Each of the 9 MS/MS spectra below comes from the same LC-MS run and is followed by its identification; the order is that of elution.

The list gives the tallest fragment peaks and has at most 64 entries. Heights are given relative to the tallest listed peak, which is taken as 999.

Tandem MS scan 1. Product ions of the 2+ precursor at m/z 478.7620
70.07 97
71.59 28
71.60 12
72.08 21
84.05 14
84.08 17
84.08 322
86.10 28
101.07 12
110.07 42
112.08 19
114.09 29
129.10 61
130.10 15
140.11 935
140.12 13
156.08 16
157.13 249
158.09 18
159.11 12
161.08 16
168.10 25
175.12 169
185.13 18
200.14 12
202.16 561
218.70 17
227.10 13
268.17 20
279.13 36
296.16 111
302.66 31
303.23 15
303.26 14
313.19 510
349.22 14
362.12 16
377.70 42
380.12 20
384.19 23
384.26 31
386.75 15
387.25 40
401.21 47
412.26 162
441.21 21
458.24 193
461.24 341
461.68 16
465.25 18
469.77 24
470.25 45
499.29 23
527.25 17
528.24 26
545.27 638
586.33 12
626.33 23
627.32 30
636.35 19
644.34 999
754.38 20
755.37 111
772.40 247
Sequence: K(+56.03)QVSGPER
Probability correct: 0.90
Mods: propionylation on K1 | Precursor error: +0.8 ppm | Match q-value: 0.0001
Annotation: {"70.07": "P immonium", "72.08": "V immonium", "84.05": "E-H2O immonium", "101.07": "Q immonium", "157.13": "a(1)", "158.09": "y(1)-NH3", "175.12": "y(1)", "227.10": "internal-PE", "296.16": "b(2)-NH3", "313.19": "b(2)", "377.70": "y(7)-H2O²⁺", "384.19": "y(3)-NH3", "384.26": "a(3)", "401.21": "y(3)", "412.26": "b(3)", "441.21": "y(4)-NH3", "458.24": "y(4)", "470.25": "p-NH3²⁺", "499.29": "b(4)", "528.24": "y(5)-NH3", "545.27": "y(5)", "626.33": "y(6)-H2O", "644.34": "y(6)", "754.38": "y(7)-H2O", "755.37": "y(7)-NH3", "772.40": "y(7)"}

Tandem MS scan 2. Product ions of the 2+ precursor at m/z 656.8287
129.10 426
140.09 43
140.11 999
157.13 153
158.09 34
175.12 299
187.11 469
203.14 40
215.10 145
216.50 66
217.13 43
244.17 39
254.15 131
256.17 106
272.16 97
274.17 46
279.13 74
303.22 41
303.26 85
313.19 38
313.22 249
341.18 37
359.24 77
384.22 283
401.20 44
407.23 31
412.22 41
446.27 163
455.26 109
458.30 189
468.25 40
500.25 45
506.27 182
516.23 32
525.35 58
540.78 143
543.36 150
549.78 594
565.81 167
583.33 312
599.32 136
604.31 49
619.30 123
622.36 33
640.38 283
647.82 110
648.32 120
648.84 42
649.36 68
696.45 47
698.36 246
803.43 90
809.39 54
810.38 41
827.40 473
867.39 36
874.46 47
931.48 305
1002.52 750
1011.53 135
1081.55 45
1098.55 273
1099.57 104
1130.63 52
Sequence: DVSK(+56.03)EDHSK(+56.03)R
Probability correct: 0.90
Mods: propionylation on K4 and propionylation on K9 | Precursor error: +0.7 ppm | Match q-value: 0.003
Annotation: {"158.09": "y(1)-NH3", "175.12": "y(1)", "187.11": "a(2)", "215.10": "b(2)", "244.17": "internal-SK(+56.03)-CO", "254.15": "internal-SK(+56.03)-H2O", "272.16": "internal-SK(+56.03)", "359.24": "y(2)", "401.20": "internal-SK(+56.03)E", "446.27": "y(3)", "468.25": "b(4)-H2O", "506.27": "y(7)²⁺", "516.23": "internal-SK(+56.03)ED", "540.78": "y(8)-H2O²⁺", "549.78": "y(8)²⁺", "583.33": "y(4)", "599.32": "y(9)²⁺", "647.82": "p-H2O²⁺", "648.32": "p-H2O²⁺ M+1", "698.36": "y(5)", "809.39": "y(6)-H2O", "810.38": "y(6)-NH3", "827.40": "y(6)", "867.39": "b(7)", "1011.53": "y(7)", "1098.55": "y(8)"}

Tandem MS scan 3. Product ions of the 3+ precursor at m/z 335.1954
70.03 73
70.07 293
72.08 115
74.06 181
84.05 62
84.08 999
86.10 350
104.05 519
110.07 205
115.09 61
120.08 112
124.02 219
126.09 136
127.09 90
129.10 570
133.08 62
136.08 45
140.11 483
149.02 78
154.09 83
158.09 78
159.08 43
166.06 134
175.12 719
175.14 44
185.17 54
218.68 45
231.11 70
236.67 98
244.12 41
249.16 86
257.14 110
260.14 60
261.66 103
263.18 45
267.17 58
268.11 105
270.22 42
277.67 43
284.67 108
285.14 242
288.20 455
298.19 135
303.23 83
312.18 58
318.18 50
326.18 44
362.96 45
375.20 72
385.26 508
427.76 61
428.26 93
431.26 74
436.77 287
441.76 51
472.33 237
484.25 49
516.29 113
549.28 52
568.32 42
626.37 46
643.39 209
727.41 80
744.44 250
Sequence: MKTGNK(+56.03)IR
Probability correct: 0.90
Mods: propionylation on K6 | Precursor error: -0.1 ppm | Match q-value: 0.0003
Annotation: {"74.06": "T immonium", "84.08": "K-NH3 immonium", "86.10": "L/I immonium", "104.05": "M immonium", "158.09": "y(1)-NH3", "175.12": "y(1)", "236.67": "y(3)²⁺", "260.14": "b(2)", "288.20": "y(2)", "427.76": "y(7)-H2O²⁺", "428.26": "y(7)-NH3²⁺", "436.77": "y(7)²⁺", "472.33": "y(3)", "626.37": "y(5)-NH3", "643.39": "y(5)", "727.41": "y(6)-NH3", "744.44": "y(6)"}

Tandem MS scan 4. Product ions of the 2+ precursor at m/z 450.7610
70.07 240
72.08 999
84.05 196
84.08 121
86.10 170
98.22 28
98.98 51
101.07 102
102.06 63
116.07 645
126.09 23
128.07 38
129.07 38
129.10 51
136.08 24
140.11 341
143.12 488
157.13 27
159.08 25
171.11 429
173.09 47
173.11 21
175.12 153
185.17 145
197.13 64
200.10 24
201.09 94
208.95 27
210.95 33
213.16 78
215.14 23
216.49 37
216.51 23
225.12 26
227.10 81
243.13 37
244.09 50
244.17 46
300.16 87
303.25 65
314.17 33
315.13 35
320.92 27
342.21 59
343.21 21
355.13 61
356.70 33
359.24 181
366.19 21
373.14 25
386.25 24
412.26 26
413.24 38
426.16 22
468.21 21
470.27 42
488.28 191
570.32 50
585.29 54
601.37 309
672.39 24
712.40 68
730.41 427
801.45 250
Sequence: VAELEK(+56.03)R
Probability correct: 0.90
Mods: propionylation on K6 | Precursor error: -0.2 ppm | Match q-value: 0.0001
Annotation: {"72.08": "V immonium", "84.05": "E-H2O immonium", "86.10": "L/I immonium", "102.06": "E immonium", "143.12": "a(2)", "171.11": "b(2)", "173.09": "internal-AE-CO", "175.12": "y(1)", "201.09": "internal-AE", "215.14": "internal-EL-CO", "225.12": "internal-EL-H2O", "243.13": "internal-EL", "300.16": "b(3)", "314.17": "internal-EK(+56.03)", "356.70": "y(5)-H2O²⁺", "359.24": "y(2)", "413.24": "b(4)", "470.27": "y(3)-H2O", "488.28": "y(3)", "601.37": "y(4)", "712.40": "y(5)-H2O", "730.41": "y(5)", "801.45": "y(6)"}

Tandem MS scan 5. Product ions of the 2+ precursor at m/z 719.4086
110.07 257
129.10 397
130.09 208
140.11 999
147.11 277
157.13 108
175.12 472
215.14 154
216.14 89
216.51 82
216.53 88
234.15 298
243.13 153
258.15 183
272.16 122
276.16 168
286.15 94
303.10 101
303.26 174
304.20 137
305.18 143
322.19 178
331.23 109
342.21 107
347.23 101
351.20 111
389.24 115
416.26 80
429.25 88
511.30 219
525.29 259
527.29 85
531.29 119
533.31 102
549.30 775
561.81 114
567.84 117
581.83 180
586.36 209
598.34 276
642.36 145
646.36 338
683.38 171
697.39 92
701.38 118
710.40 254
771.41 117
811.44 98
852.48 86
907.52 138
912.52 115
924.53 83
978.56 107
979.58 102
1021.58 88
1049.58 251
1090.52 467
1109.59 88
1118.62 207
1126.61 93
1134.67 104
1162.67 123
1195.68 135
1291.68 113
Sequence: LESK(+56.03)IREHLEK
Probability correct: 0.90
Mods: propionylation on K4 | Precursor error: +2.7 ppm | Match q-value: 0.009
Annotation: {"110.07": "H immonium", "129.10": "y(1)-H2O", "130.09": "y(1)-NH3", "147.11": "y(1)", "215.14": "a(2)", "243.13": "b(2)", "258.15": "y(2)-H2O", "276.16": "y(2)", "305.18": "b(5)-H2O²⁺", "389.24": "y(3)", "525.29": "b(8)²⁺", "581.83": "b(9)²⁺", "598.34": "y(9)²⁺", "646.36": "b(10)²⁺", "710.40": "p-H2O²⁺", "811.44": "y(6)", "912.52": "b(7)", "924.53": "y(7)", "1021.58": "a(8)", "1049.58": "b(8)", "1134.67": "a(9)", "1162.67": "b(9)", "1195.68": "y(9)"}

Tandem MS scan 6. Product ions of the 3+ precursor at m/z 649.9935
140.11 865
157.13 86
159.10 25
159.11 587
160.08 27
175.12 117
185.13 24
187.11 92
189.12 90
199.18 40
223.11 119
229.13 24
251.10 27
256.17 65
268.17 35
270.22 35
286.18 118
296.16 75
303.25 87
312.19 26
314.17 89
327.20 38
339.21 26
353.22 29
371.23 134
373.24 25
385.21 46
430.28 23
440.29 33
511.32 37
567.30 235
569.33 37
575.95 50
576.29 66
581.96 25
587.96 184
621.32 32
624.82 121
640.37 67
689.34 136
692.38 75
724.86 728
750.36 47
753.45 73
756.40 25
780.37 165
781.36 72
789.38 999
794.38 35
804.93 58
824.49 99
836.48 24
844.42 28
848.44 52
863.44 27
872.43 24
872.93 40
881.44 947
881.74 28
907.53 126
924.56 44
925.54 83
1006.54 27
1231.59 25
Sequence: SVK(+56.03)EAEDNIREMLMAR
Probability correct: 0.90
Mods: propionylation on K3 | Precursor error: +1.7 ppm | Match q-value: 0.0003
Annotation: {"159.11": "a(2)", "175.12": "y(1)", "187.11": "b(2)", "229.13": "y(2)-NH3", "286.18": "internal-K(+56.03)E-CO", "296.16": "internal-K(+56.03)E-H2O", "314.17": "internal-K(+56.03)E", "353.22": "b(3)-H2O", "371.23": "b(3)", "385.21": "internal-K(+56.03)EA", "567.30": "y(9)²⁺", "587.96": "y(14)³⁺", "621.32": "y(5)", "624.82": "y(10)²⁺", "689.34": "y(11)²⁺", "724.86": "y(12)²⁺", "750.36": "y(6)", "780.37": "y(13)-H2O²⁺", "789.38": "y(13)²⁺", "872.43": "y(14)-H2O²⁺", "872.93": "y(14)-NH3²⁺", "881.44": "y(14)²⁺", "1231.59": "y(10)-NH3"}

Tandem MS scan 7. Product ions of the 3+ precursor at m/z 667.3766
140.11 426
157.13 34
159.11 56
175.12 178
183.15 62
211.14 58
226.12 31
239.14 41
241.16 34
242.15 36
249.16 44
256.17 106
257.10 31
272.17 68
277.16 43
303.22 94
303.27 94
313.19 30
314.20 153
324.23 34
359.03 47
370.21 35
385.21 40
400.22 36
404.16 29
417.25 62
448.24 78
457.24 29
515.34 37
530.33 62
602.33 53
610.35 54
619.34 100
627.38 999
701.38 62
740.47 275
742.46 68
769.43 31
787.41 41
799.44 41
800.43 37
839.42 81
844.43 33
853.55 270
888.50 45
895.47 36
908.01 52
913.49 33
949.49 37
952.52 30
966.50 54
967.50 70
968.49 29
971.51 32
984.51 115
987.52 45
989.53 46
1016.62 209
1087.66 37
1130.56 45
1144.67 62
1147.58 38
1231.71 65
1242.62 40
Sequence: AK(+56.03)NGTGK(+56.03)SGAYLIPLLER
Probability correct: 0.85
Mods: propionylation on K2 and propionylation on K7 | Precursor error: -1.1 ppm | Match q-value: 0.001
Annotation: {"175.12": "y(1)", "183.15": "internal-IP-CO", "211.14": "internal-IP", "239.14": "b(2)-NH3", "242.15": "internal-GK(+56.03)", "249.16": "internal-YL-CO", "256.17": "b(2)", "277.16": "internal-YL", "314.20": "y(5)²⁺", "324.23": "internal-LIP", "370.21": "b(3)", "385.21": "b(7)²⁺", "400.22": "y(3)-NH3", "417.25": "y(3)", "448.24": "b(9)-H2O²⁺", "457.24": "b(9)²⁺", "530.33": "y(4)", "610.35": "y(5)-NH3", "627.38": "y(5)", "740.47": "y(6)", "769.43": "b(7)", "839.42": "b(8)-NH3", "853.55": "y(7)", "895.47": "b(9)-H2O", "913.49": "b(9)", "966.50": "b(10)-H2O", "984.51": "b(10)", "1016.62": "y(8)", "1087.66": "y(9)", "1130.56": "b(11)-NH3", "1144.67": "y(10)", "1147.58": "b(11)", "1231.71": "y(11)"}

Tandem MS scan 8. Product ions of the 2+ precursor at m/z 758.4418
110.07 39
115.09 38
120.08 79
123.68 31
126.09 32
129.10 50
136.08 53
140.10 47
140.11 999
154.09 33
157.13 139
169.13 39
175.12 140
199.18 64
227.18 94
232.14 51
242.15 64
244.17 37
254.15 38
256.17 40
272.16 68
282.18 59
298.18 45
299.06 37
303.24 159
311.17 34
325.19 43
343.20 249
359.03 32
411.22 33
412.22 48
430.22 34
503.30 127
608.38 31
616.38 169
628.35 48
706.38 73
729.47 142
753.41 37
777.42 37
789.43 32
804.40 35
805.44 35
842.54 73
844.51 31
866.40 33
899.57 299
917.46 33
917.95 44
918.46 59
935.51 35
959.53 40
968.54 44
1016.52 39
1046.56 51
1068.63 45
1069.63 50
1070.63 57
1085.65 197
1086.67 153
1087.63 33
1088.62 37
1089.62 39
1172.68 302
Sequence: SAK(+56.03)SWGLILGTLGR as its M+1 isotope
Probability correct: 0.90
Mods: propionylation on K3 | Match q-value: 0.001
Annotation: {"175.12": "y(1)", "232.14": "y(2)", "254.15": "internal-LGT-H2O", "272.16": "internal-LGT", "325.19": "b(3)-H2O", "343.20": "b(3)", "412.22": "b(4)-H2O", "503.30": "y(5)", "616.38": "y(6)", "729.47": "y(7)", "842.54": "y(8)", "899.57": "y(9)", "1068.63": "y(10)-NH3", "1069.63": "y(10)-NH3 M+1", "1070.63": "y(10)-NH3 M+2", "1085.65": "y(10)", "1172.68": "y(11)"}

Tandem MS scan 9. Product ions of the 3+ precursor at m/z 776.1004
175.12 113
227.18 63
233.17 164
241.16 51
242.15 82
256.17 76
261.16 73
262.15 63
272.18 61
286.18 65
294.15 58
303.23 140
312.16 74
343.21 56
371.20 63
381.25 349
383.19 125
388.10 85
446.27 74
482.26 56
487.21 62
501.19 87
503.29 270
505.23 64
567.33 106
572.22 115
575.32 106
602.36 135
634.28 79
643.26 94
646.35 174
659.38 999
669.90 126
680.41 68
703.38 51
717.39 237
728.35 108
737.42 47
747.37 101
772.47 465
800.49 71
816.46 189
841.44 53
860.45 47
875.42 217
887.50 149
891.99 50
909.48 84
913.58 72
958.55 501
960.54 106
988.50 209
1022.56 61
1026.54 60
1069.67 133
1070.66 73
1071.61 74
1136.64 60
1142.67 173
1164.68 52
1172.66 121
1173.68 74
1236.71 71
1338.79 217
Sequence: FIEDELQIPVK(+56.03)WIGVGK(+56.03)SR
Probability correct: 0.90
Mods: propionylation on K11 and propionylation on K17 | Precursor error: +2.6 ppm | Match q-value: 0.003
Annotation: {"175.12": "y(1)", "233.17": "a(2)", "242.15": "internal-LQ", "261.16": "b(2)", "262.15": "y(2)", "381.25": "internal-PVK(+56.03)", "446.27": "y(3)", "487.21": "internal-IEDE", "503.29": "y(4)", "505.23": "b(4)", "567.33": "internal-PVK(+56.03)W", "602.36": "y(5)", "634.28": "b(5)", "659.38": "y(6)", "669.90": "y(11)²⁺", "680.41": "internal-PVK(+56.03)WI", "747.37": "b(6)", "772.47": "y(7)", "875.42": "b(7)", "958.55": "y(8)", "960.54": "y(16)-NH3²⁺", "988.50": "b(8)", "1142.67": "y(9)", "1338.79": "y(11)"}

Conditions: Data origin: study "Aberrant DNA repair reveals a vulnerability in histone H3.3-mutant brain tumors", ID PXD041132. The analysed material came from Homo sapiens. Digestion enzyme: trypsin. Setup: Q Exactive HF, HCD.